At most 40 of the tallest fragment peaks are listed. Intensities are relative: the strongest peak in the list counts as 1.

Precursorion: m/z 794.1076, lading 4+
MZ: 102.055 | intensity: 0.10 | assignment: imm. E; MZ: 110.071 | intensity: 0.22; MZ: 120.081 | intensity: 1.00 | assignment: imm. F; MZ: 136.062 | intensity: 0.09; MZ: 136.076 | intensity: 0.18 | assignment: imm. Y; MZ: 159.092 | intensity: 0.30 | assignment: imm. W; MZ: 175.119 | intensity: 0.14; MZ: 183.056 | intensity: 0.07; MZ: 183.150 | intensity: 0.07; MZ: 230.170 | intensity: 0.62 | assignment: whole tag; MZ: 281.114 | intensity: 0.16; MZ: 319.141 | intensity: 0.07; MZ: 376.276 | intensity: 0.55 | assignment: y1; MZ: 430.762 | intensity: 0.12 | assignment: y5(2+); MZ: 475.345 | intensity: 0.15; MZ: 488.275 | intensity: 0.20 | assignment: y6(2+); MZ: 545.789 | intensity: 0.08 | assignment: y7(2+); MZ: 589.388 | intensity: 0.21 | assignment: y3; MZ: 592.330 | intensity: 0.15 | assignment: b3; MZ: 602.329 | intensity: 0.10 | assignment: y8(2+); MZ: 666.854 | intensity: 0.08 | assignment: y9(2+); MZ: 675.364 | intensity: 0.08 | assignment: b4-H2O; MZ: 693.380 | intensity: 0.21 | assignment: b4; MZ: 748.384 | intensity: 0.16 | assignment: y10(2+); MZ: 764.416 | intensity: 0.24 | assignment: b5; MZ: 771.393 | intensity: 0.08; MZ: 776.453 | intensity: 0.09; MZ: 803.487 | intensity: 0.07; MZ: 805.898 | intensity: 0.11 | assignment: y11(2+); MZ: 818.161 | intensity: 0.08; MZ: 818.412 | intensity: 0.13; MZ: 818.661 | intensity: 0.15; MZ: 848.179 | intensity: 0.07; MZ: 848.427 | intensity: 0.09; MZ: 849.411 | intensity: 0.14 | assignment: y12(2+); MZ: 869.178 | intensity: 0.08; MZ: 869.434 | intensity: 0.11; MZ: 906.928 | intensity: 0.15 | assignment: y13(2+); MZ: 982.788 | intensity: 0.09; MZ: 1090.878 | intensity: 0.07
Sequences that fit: {"[+229.1629]-NTFTAWS[+79.9663]DEDSDYEIDDRDVNK[+229.1629]": 0.95}
Theoretical neutral mass: 3172.3916 Da
Precursor mass error: +3.1 ppm
Explained intensity: 70%
Cleavages seen: 14 of 21
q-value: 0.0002

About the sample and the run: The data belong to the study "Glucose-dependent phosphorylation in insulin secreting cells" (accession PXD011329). Sample species: Rattus norvegicus. Experimental condition: strain: INS-1E; material: cell lysate; medium: Krebs-Ringer bicarbonate HEPES buffer; extract: TiO2 phosphopeptide-enriched; multiplexed conditions: high glucose 16.7 mM and low glucose 2.5 mM at 5, 30 and 60 min. Digestion was done with trypsin. Acquisition instrument: LTQ Orbitrap Elite.